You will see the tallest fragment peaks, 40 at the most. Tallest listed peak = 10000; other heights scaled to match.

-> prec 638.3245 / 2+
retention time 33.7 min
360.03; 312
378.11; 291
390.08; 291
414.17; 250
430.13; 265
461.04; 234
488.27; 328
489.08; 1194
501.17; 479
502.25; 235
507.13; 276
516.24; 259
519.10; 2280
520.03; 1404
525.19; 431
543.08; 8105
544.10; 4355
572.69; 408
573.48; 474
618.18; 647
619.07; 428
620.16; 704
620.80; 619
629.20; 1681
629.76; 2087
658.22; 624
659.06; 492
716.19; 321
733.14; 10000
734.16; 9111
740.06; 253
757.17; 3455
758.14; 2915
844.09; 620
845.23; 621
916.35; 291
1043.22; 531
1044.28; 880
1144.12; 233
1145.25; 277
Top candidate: GVSDALDVSAQTL, probability 0.99
Modifications: none; Formula: C53H90N14O22; Theoretical neutral mass: 1274.6354 Da; Mass error: -0.8 ppm; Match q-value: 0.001; From protein: Thermosome subunit beta (thsB, Q9HNI0); Residues: 392-404; Taxon: Halobacterium salinarum
Interpreted peaks:
360.03; 312 ?
378.11; 291 ?
390.08; 291 ?
414.17; 250 ?
430.13; 265 b5
461.04; 234 ?
488.27; 328 ?
489.08; 1194 ?
501.17; 479 y5-18
502.25; 235 ?
507.13; 276 ?
516.24; 259 ?
519.10; 2280 y5
520.03; 1404 ?
525.19; 431 b6-18
543.08; 8105 b6
544.10; 4355 ?
572.69; 408 ?
573.48; 474 ?
618.18; 647 y6
619.07; 428 ?
620.16; 704 ?
620.80; 619 ?
629.20; 1681 precursor-18^2+
629.76; 2087 ?
658.22; 624 b7
659.06; 492 ?
716.19; 321 y7-17
733.14; 10000 y7
734.16; 9111 ?
740.06; 253 ?
757.17; 3455 b8
758.14; 2915 ?
844.09; 620 b9
845.23; 621 ?
916.35; 291 ?
1043.22; 531 b11
1044.28; 880 ?
1144.12; 233 ?
1145.25; 277 ?

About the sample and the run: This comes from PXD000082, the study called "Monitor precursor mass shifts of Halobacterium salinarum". The study's record names Halobacterium salinarum and Homo sapiens. Recorded for this sample: strain: NRC-1; material: gas vesicle-depleted cell lysate; medium: complex Halobacterium medium with trace metals (CM+). The enzyme used for digestion was trypsin. The spectra come from LTQ Orbitrap, and fragmentation was by CID. Fragments were measured at unit resolution, so match them within 0.5 m/z.